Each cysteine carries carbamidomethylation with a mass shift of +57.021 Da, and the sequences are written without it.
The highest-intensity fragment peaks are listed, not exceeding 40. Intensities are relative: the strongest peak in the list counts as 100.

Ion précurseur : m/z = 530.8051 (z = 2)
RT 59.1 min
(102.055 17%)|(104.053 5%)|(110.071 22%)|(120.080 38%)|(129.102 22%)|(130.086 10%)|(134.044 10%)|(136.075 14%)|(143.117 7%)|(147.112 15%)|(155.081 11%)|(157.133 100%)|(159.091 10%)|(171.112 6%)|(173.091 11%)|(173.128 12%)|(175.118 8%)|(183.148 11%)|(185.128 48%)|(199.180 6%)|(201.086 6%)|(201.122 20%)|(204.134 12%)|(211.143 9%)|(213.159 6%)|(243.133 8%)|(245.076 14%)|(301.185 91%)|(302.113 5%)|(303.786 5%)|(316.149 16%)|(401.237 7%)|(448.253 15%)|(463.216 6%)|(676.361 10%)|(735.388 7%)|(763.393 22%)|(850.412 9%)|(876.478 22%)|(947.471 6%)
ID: AILSDLFPGK
P(correct): 99%
Other contenders: -
Molecular formula: C50H81N11O14; Intensity explained: 69%; Source protein: Dynein heavy chain 6, axonemal-like (LOC116298823, A0A6P8I5N4); Measured neutral mass: 1059.596 Da; Residues whose order the peaks leave open: A1-I2, D5-L6
Fragment assignments:
157.133  a2
301.185  y3
185.128  b2
120.080  Imm-F
763.393  y7
129.102  y1-H2O
876.478  y8
201.122  int. LS
316.149  int. LSD
147.112  y1
448.253  y4
204.134  y2
173.128  int. LS-CO
155.081  int. PG
676.361  y6
130.086  y1-NH3
463.216  int. SDLF

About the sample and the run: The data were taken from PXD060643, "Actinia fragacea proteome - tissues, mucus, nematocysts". Source species: Actinia fragacea. Recorded for this sample: extract: SDT buffer protein extract, trypsin digest. Digestion protease: trypsin. MS/MS on Q Exactive HF, fragmentation by HCD.